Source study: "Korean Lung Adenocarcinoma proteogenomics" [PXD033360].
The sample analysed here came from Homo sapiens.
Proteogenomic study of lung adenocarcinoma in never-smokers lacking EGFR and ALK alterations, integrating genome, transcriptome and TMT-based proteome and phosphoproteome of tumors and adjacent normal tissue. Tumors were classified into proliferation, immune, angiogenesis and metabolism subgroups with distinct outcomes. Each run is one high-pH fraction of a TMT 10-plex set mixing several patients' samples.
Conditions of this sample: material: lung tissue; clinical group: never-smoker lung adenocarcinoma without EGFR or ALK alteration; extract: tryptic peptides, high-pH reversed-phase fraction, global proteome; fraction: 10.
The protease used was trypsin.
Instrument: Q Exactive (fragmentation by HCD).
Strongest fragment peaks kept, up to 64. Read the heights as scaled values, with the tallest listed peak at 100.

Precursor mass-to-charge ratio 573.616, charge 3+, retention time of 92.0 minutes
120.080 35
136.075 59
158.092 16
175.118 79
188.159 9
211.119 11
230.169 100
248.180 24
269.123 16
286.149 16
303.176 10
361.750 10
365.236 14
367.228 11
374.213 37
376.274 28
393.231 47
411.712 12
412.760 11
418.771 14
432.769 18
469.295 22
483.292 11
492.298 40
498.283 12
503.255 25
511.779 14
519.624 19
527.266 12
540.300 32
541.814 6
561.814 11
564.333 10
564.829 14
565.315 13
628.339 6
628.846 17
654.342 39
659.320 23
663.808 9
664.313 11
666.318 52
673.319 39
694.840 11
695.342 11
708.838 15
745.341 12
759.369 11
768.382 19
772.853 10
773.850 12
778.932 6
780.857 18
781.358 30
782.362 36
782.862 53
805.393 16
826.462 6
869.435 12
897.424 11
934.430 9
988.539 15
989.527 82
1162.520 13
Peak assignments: 120.080 = imm(F) | 136.075 = imm(Y) | 158.092 = y1-NH3 | 175.118 = y1 | 230.169 = cleaved tag | 286.149 = y2-NH3 | 303.176 = y2 | 365.236 = a1 | 374.213 = y3 | 393.231 = b1 | 411.712 = y6 2+ | 503.255 = y4 | 527.266 = b6 2+ | 540.300 = b2 | 654.342 = b3 | 663.808 = y10 2+ | 664.313 = b8-H2O 2+ | 666.318 = y5 | 673.319 = b8 2+ | 708.838 = b9 2+ | 768.382 = b4 | 805.393 = y6-NH3 | 869.435 = a5 | 897.424 = b5 | 934.430 = y7-NH3 | 1162.520 = y9-NH3
Peptide: [TMT6plex]-YFNNERYEAQR
Match confidence: 90%
Calculated mass: 1717.8375 Da; Bond coverage: 10 of 10; Protein's organism: Homo sapiens; Residues whose order the peaks leave open: none